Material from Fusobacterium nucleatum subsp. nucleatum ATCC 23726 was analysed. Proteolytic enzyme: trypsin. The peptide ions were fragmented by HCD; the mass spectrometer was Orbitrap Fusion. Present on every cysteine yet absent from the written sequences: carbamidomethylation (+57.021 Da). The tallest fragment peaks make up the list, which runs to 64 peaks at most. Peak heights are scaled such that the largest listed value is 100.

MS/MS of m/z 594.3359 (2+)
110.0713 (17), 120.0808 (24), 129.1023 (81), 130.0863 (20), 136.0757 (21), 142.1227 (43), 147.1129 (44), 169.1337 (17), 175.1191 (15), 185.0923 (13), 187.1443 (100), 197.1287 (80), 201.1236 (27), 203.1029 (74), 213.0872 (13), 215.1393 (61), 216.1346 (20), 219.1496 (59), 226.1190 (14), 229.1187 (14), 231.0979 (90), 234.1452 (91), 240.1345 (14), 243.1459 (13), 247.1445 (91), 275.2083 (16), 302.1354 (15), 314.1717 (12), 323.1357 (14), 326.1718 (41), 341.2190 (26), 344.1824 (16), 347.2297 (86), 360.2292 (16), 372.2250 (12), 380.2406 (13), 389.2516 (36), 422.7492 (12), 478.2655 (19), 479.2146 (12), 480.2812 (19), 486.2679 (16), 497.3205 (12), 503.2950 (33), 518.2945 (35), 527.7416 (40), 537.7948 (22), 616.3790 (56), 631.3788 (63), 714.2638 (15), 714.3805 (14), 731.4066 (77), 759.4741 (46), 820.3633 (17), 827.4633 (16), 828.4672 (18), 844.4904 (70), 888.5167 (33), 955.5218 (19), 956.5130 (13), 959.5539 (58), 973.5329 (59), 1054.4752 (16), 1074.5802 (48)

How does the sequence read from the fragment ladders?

The precursor appears at m/z 594.3359 with charge 2+; its neutral mass is 1186.657 Da.

Stepping through the y ions from the C-terminus, beginning from water plus a proton (19.018):
y1 147.1129: +128.0951 = K
y2 275.2083: +128.0954 = K
y3 389.2516: +114.0433 = N
y4 503.2950: +114.0434 = N
y5 616.3790: +113.0840 = L/I
y6 731.4066: +115.0276 = D
y7 844.4904: +113.0838 = L/I
y8 973.5329: +129.0425 = E
y9 1074.5802: +101.0473 = T
From the last y ion to the whole peptide (MH+): 113.08 = L/I

Series: b; read from: N-terminus; start: a proton (1.007):
b2 215.1393: +214.1320 = a mass that would fit L/I + T
b3 344.1824: +129.0431 = E

The spectrum is assigned to ITELDLNNKK, calculated mass 1186.656 Da. The mass differences alone cannot distinguish L from I.

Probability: 99%
Assigned peaks: y1-H2O at 129.1023 | y1-NH3 at 130.0863 | y1 at 147.1129 | a2 at 187.1443 | b2-H2O at 197.1287 | int LD-CO at 201.1236 | b2 at 215.1393 | int LD at 229.1187 | int NK at 243.1459 | y2 at 275.2083 | b3-H2O at 326.1718 | b3 at 344.1824 | y3-NH3 at 372.2250 | y3 at 389.2516 | y7 2+ at 422.7492 | y8-H2O 2+ at 478.2655 | y4-NH3 at 486.2679 | y4 at 503.2950 | y9 2+ at 537.7948 | y5 at 616.3790 | y6-NH3 at 714.3805 | y6 at 731.4066 | y7-NH3 at 827.4633 | y7 at 844.4904 | y8-H2O at 955.5218 | y8-NH3 at 956.5130 | y8 at 973.5329 | y9 at 1074.5802
Probable second peptide in the scan: TEAEKLELTR (2+, m/z 595.33): y1 at 175.1191 | b2 at 231.0979 | b3 at 302.1354 | y4 at 518.2945 | y5 at 631.3788 | y6 at 759.4741 | y7 at 888.5167 | y8 at 959.5539